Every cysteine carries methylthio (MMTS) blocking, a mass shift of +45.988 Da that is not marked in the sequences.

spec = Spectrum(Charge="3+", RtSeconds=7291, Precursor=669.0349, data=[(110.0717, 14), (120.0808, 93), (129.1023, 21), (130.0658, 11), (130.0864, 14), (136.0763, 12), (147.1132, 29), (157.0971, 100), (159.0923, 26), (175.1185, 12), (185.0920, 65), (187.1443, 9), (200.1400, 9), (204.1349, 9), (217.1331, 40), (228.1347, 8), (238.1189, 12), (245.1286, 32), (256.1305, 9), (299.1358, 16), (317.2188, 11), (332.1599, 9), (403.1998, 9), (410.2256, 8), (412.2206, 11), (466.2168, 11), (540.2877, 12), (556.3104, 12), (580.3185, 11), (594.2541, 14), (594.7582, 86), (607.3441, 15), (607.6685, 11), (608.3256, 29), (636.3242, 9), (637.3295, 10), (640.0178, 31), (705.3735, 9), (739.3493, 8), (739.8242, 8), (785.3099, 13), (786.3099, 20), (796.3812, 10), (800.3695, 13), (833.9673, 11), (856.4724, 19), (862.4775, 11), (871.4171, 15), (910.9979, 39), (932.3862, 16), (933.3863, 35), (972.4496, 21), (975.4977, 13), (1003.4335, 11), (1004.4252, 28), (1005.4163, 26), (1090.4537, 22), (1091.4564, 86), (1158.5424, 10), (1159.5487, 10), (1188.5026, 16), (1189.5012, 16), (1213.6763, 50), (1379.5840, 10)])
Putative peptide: SPPGPWGLPFIGHMLTLGK
P(correct): 90%
Formula: C96H145N23O22S
Calculated monoisotopic mass: 2004.0655 Da
Precursor error: +8.6 ppm
Intensity explained: 41%
Source protein: Cytochrome P450 1A2 (Cyp1a2, P04799)
Residues: 40-58
Species: Rattus norvegicus
Fragment annotation: 110.07: imm. H, 120.08: imm. F, 129.10: y1-H2O, 130.09: y1-NH3, 147.11: y1, 157.10: a2, 159.09: imm. W, 185.09: b2, 204.13: y2, 317.22: y3, 607.34: y11++, 607.67: y17+++, 640.02: y18+++, 833.97: y15++, 856.47: y8, 862.48: y16++, 911.00: y17++, 1213.68: y11

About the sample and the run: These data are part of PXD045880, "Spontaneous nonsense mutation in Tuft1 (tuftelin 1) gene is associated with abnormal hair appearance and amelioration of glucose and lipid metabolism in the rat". Taxonomy: Rattus norvegicus. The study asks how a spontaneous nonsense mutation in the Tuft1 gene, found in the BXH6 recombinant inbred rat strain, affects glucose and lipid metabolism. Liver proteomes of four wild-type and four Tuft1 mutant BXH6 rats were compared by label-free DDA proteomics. Experimental condition: strain: BXH6 recombinant inbred; material: liver; genotype: Tuft1 nonsense mutant. Digestion was done with trypsin. Mass spectrometer Orbitrap Exploris 480, fragmentation HCD.